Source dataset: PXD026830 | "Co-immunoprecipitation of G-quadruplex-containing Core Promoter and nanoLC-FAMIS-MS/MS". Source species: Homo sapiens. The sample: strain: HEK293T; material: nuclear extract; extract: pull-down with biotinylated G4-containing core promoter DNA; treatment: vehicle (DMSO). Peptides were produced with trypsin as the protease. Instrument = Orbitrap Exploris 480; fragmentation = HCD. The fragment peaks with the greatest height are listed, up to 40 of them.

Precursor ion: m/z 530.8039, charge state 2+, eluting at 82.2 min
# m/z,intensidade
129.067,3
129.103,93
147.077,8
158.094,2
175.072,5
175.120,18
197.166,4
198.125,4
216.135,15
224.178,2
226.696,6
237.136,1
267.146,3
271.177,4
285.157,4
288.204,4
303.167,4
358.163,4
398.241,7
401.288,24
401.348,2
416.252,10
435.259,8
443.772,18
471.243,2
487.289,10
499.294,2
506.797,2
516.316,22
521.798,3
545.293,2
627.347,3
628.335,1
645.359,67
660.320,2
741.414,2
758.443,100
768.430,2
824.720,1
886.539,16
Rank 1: SSKLEDLLR, probability 99%
Modifications: none; Precursor mass error: +0.8 ppm; Explained intensity: 76%; Protein's organism: Homo sapiens; Observed mass: 1059.593 Da; Specificity: one end was not made by the enzyme; Order taken from the database: none
Peak annotations:
- y6+, 758.443
- y5+, 645.359
- y3+, 401.288
- y4+, 516.316
- y7++, 443.772
- y1+, 175.120
- y7+, 886.539
- int(SK), 216.135
- b4+, 416.252
- y8++, 487.289
- a2+, 147.077
- y7-NH3++, 435.259
- b4-H2O+, 398.241
- b2+, 175.072
- int(SK-H2O), 198.125
- b3+, 303.167
- y2+, 288.204
- int(LED), 358.163
- y2-NH3+, 271.177
- b3-H2O+, 285.157
- y5-H2O+, 627.347
- p-H2O++, 521.798
- y1-NH3+, 158.094
- y4-NH3+, 499.294
- int(LEDL), 471.243
- y6-NH3+, 741.414
- b6+, 660.320
- b5+, 545.293
- y5-NH3+, 628.335